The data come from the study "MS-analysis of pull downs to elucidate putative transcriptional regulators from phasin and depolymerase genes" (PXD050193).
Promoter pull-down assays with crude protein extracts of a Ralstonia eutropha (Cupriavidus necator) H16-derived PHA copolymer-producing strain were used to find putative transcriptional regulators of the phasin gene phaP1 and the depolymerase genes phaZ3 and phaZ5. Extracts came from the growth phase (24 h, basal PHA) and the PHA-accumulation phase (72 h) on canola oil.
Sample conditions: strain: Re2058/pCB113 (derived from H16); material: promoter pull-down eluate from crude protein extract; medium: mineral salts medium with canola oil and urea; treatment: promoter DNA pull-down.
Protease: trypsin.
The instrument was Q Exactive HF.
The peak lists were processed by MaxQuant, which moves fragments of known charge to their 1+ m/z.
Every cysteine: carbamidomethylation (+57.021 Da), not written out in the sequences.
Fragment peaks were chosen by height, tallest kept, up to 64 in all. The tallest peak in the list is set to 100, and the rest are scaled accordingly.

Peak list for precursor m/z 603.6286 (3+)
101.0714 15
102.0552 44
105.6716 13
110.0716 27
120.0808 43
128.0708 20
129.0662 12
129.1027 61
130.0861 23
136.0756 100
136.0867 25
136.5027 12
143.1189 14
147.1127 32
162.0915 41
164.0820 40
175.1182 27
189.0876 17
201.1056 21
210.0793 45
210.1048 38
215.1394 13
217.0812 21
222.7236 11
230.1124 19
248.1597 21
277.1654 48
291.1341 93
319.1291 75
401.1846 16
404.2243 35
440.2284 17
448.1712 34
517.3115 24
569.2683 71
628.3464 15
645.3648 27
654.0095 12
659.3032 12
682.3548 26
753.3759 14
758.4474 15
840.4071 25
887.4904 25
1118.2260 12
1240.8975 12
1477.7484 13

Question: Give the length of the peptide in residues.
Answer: Residue count: 15.

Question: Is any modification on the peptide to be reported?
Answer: Yes. Present: an acetaldehyde adduct on the N-terminus.

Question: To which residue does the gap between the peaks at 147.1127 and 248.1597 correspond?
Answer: The spacing of 101.0470 matches threonine (T), whose residue mass is 101.0477.

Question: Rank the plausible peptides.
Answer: [Delta:H(2)C(2)]-HLYEIASETQSEFTK
How sure: 90%

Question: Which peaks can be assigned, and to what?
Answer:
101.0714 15 imm Q
102.0552 44 imm E
105.6716 13 ?
110.0716 27 imm H
120.0808 43 imm F
128.0708 20 ?
129.0662 12 ?
129.1027 61 y1-H2O
130.0861 23 y1-NH3
136.0756 100 imm Y
136.0867 25 a1
136.5027 12 ?
143.1189 14 ?
147.1127 32 y1
162.0915 41 ?
164.0820 40 b1
175.1182 27 ?
189.0876 17 ?
201.1056 21 ?
210.0793 45 ?
210.1048 38 ?
215.1394 13 ?
217.0812 21 ?
222.7236 11 ?
230.1124 19 ?
248.1597 21 y2
277.1654 48 b2
291.1341 93 ?
319.1291 75 ?
401.1846 16 ?
404.2243 35 ?
440.2284 17 b3
448.1712 34 ?
517.3115 24 ?
569.2683 71 b4
628.3464 15 ?
645.3648 27 ?
654.0095 12 ?
659.3032 12 ?
682.3548 26 b5
753.3759 14 ?
758.4474 15 ?
840.4071 25 y7
887.4904 25 ?
1118.2260 12 ?
1240.8975 12 ?
1477.7484 13 ?

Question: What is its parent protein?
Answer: Phasin (phaP1, Q0KBV4), residues 85 to 99.